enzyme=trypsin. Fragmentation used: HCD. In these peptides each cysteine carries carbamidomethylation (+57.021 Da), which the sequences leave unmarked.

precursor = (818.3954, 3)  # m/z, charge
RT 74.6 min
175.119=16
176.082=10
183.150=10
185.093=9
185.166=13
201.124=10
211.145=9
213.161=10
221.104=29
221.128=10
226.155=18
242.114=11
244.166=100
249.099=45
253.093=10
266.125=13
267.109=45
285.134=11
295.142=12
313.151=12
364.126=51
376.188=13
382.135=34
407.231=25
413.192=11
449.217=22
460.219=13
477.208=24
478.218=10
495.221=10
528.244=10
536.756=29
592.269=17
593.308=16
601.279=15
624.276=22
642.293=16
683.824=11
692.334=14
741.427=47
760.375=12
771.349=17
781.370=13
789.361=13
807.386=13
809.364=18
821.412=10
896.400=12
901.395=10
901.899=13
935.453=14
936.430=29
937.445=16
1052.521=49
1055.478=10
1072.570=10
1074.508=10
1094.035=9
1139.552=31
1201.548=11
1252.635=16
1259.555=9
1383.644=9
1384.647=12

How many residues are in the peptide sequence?
20 residues long.

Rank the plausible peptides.
EHDLFFFHQLSPGSAFWYPK
How sure: confident, 99%

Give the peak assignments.
y2 = 244.166; b3-H2O = 364.126; y9 = 1052.521; b2 = 267.109; b2-H2O = 249.099; b3 = 382.135; y10 = 1139.552; b7 = 936.430; y3 = 407.231; b4-H2O = 477.208; b5-H2O = 624.276; y2-H2O = 226.155; b9-H2O^2+ = 592.269; b6-H2O = 771.349; b5 = 642.293; y8-H2O = 937.445; y4 = 593.308; y11 = 1252.635; b9^2+ = 601.279; b11-H2O^2+ = 692.334; int(HQ) = 266.125; b6 = 789.361; int(DLF) = 376.188; int(PGSAF) = 460.219; b11-NH3 = 1384.647; int(FF) = 295.142; int(PGSA) = 313.151; b9 = 1201.548; int(FHQ) = 413.192; int(FH) = 285.134; int(SPG) = 242.114; int(LS) = 201.124; int(HD) = 253.093; b8-H2O = 1055.478; b4 = 495.221; b8-H2O^2+ = 528.244; int(SP) = 185.093; y18^2+ = 1094.035; b11-H2O = 1383.644